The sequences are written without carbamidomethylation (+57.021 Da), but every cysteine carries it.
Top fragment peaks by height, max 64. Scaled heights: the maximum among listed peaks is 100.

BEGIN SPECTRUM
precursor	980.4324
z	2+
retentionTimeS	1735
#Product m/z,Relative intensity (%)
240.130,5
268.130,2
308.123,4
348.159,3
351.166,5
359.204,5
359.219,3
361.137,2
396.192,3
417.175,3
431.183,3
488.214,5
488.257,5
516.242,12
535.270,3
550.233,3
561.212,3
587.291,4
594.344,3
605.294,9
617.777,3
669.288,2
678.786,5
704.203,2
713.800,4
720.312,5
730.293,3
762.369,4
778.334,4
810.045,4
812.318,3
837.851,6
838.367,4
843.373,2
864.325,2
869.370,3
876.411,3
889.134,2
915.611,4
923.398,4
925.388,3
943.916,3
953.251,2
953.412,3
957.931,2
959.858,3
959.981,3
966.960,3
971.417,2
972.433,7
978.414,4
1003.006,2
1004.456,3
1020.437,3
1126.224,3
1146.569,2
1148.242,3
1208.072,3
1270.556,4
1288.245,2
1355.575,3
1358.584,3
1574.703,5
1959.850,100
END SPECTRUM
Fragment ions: 359.204 (y3+ +PSR), 762.369 (y7+), 876.411 (y8+ +N), 1020.437 (y10+ +SG), 1355.575 (y13+ +N[+0.9840]GY), 713.800 (y14++ +A), 837.851 (y16++ +TF), 605.294 (b6+), 720.312 (b7+ +N[+0.9840]), 669.288 (y13-H2O++), 778.334 (y15-H2O++), 268.130 (b3-H2O+), 516.242 (b5-H2O+), 587.291 (b6-H2O+), 971.417 (p-H2O++), 1959.850 (p+), 308.123 (GYS internal)
Likeliest peptide: EGVTFAN[+0.9840]GYSGNATCAPSR
P(correct): 75%
Precursor neutral mass: 1958.850 Da

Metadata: Taxonomy: Caulobacter vibrioides NA1000. The study examines how Caulobacter vibrioides delivers copper to its aa3-type and cbb3-type cytochrome c oxidases, including the roles of the FixI ATPase, the PccA chaperone, CtaG and the outer membrane receptor TccA. Label-free proteomics compared whole-cell proteomes of wild type and Cu-trafficking or oxidase mutants, and of cells grown aerobically or microaerobically in PYE medium. Recorded for this sample: strain: NA1000; material: whole cells. Digestion was done with trypsin. Instrument | timsTOF Pro.